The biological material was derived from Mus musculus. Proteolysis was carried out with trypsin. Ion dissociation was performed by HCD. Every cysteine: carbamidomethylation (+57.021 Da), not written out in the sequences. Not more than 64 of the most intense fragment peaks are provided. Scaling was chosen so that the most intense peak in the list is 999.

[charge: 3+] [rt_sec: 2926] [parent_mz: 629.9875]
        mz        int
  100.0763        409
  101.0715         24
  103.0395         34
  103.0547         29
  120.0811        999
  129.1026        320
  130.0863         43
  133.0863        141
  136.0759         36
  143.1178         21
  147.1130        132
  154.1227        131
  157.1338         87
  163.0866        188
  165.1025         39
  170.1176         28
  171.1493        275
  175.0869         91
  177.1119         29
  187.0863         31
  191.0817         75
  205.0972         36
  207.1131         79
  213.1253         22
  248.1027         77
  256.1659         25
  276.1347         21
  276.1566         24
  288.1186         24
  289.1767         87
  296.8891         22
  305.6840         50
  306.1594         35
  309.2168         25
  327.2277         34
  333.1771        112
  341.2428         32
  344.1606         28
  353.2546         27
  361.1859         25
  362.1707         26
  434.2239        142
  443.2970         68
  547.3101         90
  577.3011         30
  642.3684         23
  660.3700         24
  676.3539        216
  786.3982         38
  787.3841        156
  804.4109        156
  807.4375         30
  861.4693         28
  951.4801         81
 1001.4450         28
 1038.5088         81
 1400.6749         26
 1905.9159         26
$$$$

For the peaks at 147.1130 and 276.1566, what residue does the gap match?
The gap equals 129.0436 and corresponds to glutamate (E), which has a residue mass of 129.0426.

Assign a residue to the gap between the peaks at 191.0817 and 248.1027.
It works out to 57.0210, which fits glycine (G) (residue mass 57.0215).

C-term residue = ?
Lysine, K.

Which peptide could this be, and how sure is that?
[Carbamyl]-FGLKPYTSFQELTGEK
Estimated probability: 0.85

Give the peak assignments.
101.0715  immonium Q
120.0811  immonium F
129.1026  y1-H2O
130.0863  y1-NH3
136.0759  immonium Y
147.1130  y1
163.0866  a1
191.0817  b1
248.1027  b2
276.1347  int(FQ)
276.1566  y2
288.1186  int(TGE)
333.1771  y3
344.1606  int(PYT-H2O)
361.1859  b3
362.1707  int(PYT)
434.2239  y4
547.3101  y5
676.3539  y6
786.3982  y7-H2O
787.3841  y7-NH3
804.4109  y7
951.4801  y8
1038.5088  y9